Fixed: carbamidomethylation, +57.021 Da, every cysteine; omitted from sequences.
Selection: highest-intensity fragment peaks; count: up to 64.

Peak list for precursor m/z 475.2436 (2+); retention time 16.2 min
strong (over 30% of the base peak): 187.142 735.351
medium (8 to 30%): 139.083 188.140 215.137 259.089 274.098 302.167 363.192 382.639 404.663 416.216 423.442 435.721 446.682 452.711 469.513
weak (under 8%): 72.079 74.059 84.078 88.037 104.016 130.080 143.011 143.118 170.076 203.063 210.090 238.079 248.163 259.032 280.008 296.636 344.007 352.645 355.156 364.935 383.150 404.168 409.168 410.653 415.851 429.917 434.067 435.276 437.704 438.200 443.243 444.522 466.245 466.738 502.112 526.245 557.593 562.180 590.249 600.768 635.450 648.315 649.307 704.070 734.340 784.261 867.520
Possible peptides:
1. TLSGEVDTK, probability 75%
Measured neutral mass: 948.473 Da
Ion assignments: imm V at 72.079, a1 at 74.059, imm D at 88.037, a2 at 187.142, b2 at 215.137, y2 at 248.163, b3 at 302.167, y3 at 363.192, y8-17(2+) at 416.216, precursor-18(2+) at 466.245, precursor-17(2+) at 466.738, y6 at 648.315, y7 at 735.351

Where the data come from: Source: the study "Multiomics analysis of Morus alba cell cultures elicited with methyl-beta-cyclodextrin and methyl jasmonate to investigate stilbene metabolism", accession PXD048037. Sample: Morus alba. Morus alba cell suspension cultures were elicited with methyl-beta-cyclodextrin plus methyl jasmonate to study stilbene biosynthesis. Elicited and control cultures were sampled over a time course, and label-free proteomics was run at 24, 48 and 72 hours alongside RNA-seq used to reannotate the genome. The sample: material: suspension culture cells; extract: total protein, phenol extraction, tryptic digest. Proteolysis was carried out with trypsin. Peptides were fragmented with CID and the spectra were recorded on 6550 iFunnel Q-TOF LC/MS.